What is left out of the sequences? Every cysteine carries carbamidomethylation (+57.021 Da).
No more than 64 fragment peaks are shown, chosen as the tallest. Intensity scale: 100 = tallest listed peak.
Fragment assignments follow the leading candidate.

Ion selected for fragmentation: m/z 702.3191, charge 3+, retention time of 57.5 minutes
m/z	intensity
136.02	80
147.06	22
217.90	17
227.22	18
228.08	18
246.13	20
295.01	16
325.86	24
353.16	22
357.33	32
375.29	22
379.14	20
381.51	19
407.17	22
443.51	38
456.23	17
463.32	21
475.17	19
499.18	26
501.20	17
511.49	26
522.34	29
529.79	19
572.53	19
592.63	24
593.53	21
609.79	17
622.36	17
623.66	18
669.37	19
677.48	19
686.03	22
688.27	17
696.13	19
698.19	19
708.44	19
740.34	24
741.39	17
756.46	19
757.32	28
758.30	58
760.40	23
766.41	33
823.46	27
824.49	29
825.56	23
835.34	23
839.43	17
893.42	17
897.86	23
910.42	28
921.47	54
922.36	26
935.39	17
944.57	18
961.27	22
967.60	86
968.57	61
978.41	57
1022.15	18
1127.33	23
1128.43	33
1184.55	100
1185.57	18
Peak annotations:
ion	m/z
Y immonium	136.02
y1	147.06
y2	246.13
y3	375.29
y4	522.34
y6	708.44
b7-18	740.34
b7	758.30
y7	823.46
y8-17 or a8	893.42
y8	910.42
b8	921.47
b8 M+1	922.36
y9	967.60
y9 M+1	968.57
b9	978.41
y10	1127.33
y11	1184.55
y11 M+1	1185.57
What it could be:
1) VRGPCSTYGCGSDSVFEVK (high)
Formula: C88H137N25O31S2
Theoretical neutral mass: 2103.9354 Da
Mass error: +0.0 ppm
Backbone bonds with an ion: 11 of 18
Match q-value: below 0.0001
Source protein: Phospholipid scramblase 4 (PLSCR4, Q9NRQ2)
Residues: 246-264
Organism: Homo sapiens
Observed mass: 2103.935 Da

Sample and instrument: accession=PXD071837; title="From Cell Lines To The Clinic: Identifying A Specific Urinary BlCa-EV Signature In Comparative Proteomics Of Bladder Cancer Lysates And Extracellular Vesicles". Sample organism: Homo sapiens. Proteins were digested with trypsin. Note that the data were acquired on Orbitrap Eclipse with HCD fragmentation. MS2 resolution: low (0.5 m/z tolerance).